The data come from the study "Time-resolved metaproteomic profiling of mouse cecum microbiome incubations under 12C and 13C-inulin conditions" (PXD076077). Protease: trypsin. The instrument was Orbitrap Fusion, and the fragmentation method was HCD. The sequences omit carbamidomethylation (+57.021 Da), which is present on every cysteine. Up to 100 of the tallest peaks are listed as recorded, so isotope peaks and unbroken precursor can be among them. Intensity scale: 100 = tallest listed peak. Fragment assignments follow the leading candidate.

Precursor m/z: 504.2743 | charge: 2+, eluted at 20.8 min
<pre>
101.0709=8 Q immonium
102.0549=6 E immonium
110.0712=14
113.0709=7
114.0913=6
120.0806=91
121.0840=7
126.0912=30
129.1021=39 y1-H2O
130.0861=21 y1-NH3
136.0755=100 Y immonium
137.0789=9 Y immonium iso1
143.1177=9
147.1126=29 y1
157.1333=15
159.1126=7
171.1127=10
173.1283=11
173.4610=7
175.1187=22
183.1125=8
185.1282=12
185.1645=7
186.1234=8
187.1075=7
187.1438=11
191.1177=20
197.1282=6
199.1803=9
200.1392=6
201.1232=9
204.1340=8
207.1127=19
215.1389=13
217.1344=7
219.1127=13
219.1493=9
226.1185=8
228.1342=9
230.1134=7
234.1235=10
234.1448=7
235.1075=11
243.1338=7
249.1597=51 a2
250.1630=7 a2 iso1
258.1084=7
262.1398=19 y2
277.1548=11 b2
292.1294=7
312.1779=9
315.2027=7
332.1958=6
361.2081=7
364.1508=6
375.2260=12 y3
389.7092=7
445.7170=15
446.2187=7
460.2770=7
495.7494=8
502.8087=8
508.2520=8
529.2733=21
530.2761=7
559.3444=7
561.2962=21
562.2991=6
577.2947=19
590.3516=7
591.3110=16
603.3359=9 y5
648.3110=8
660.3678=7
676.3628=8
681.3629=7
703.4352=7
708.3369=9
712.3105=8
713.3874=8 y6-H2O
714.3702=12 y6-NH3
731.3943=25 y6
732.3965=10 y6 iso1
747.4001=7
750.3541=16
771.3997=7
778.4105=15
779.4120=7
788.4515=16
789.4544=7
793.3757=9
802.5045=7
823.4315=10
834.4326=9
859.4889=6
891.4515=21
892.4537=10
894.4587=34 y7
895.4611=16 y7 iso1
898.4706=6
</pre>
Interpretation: IYQEVLDK
Probability: 99%
PTMs: none
Theoretical neutral mass: 1006.5335 Da
Mass error: +0.5 ppm
Share of listed intensity explained: 33%
Bonds covered: 6 of 7
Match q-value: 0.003
Order not shown by the fragments: E4-V5